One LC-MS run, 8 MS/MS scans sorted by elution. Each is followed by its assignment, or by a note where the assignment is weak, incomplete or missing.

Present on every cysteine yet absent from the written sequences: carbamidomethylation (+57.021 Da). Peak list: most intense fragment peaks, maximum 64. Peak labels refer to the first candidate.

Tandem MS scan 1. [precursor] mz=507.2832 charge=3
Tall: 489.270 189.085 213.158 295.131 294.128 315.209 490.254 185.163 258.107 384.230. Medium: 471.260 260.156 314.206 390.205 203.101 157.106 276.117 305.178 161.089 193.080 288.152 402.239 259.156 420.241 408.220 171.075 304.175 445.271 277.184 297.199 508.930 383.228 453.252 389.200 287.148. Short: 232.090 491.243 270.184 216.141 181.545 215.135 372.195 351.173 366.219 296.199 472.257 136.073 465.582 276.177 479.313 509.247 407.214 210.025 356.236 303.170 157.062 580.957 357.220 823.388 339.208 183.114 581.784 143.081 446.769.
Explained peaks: nothing assigned
Best hit: unknown

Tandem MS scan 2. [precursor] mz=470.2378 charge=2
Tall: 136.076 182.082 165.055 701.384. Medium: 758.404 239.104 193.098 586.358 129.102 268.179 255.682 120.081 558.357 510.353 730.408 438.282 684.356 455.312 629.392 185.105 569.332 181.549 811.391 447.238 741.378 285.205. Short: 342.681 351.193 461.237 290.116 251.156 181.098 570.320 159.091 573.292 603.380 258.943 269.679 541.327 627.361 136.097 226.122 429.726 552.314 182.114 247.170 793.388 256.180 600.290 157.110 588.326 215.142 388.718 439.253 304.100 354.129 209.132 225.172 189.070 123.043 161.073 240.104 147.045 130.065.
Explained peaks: 136.076 is imm Y, 182.082 is y1, 189.070 is internal GM, 239.104 is y2, 268.179 is b2-NH3, 285.205 is b2, 304.100 is internal GMD, 342.681 is b6-NH3^2, 351.193 is b6^2, 354.129 is y3, 438.282 is b4-NH3, 455.312 is b4, 461.237 is parent-H2O^2, 558.357 is a5, 569.332 is b5-NH3, 586.358 is b5, 684.356 is b6-NH3, 701.384 is b6, 730.408 is a7, 741.378 is b7-NH3, 758.404 is b7, 811.391 is y7
Best hit: KRLGMDGY
Est. probability: 0.95
Other contenders: -
Modifications: none; Elemental formula: C40H66N12O12S; Precursor error: -3.6 ppm; Matched intensity: 56%; From protein: Lysozyme C (LYZ, P61626); Residues: 31-38; Organism: Homo sapiens

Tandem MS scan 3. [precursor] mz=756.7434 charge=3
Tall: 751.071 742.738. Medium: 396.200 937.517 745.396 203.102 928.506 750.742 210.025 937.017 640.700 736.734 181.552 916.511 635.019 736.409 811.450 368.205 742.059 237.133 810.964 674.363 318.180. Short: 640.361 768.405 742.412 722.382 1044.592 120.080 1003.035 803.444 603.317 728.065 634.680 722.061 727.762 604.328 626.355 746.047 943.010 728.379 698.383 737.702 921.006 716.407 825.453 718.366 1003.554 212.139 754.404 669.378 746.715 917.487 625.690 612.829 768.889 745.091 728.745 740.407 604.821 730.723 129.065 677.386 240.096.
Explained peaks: nothing assigned
Best hit: no confident match

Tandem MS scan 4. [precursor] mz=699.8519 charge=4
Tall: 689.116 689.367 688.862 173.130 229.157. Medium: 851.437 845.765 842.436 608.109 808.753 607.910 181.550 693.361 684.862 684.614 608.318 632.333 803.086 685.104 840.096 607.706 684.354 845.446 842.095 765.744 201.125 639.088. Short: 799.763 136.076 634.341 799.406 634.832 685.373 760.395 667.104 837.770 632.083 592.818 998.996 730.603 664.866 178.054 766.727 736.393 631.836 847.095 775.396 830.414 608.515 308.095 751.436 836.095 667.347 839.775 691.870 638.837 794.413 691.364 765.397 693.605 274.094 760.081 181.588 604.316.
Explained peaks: nothing assigned
Best hit: no reliable match

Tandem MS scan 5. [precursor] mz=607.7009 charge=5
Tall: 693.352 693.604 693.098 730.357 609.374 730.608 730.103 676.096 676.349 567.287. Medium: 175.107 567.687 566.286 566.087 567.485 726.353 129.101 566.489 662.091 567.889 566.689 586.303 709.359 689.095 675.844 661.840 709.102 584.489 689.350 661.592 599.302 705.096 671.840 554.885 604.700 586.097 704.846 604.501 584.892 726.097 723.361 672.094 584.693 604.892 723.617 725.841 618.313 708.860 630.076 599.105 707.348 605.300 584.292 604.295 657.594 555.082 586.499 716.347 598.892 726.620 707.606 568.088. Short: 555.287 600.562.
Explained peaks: nothing assigned
Best hit: unassigned

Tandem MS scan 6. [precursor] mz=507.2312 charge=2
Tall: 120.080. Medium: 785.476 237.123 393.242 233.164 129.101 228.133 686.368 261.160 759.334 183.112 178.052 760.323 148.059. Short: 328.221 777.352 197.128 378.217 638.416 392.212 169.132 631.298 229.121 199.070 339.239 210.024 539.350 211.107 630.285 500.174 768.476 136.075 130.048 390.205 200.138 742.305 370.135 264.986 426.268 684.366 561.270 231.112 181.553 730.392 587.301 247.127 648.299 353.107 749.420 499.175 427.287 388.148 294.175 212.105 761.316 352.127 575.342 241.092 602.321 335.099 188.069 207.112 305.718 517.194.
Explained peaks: 120.080 is imm F, 233.164 is a2, 237.123 is y2, 261.160 is b2, 388.148 is internal ENGS, 390.205 is b3, 561.270 is b5, 630.285 is b6-H2O, 648.299 is b6, 759.334 is b7-H2O, 760.323 is b7-NH3, 777.352 is b7
Best hit: FIENGSEFA
Est. probability: 0.80
Other contenders: -

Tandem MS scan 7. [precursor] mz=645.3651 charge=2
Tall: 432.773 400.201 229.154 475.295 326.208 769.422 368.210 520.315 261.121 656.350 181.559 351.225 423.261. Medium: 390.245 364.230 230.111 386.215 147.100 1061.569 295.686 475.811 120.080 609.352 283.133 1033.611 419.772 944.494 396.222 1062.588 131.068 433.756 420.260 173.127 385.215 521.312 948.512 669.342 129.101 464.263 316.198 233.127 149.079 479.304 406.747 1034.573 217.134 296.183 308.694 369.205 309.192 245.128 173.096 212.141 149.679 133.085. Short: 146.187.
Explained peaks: nothing assigned
Best hit: not identified

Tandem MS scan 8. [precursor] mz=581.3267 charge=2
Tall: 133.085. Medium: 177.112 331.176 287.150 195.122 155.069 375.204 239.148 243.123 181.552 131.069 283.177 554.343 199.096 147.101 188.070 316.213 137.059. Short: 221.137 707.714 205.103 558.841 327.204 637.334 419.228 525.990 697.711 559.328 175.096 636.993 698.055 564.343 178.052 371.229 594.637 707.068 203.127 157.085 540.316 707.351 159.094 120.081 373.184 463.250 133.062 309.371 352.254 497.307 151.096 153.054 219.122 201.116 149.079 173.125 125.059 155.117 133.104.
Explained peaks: nothing assigned
Best hit: no peptide assigned

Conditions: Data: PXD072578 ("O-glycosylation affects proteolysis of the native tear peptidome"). Sample origin: Homo sapiens. Experimental condition: material: tear fluid; extract: endogenous peptides (10 kDa filtrate). The experiment did not involve protease digestion of the sample. Fragmentation: HCD; instrument: Orbitrap Eclipse.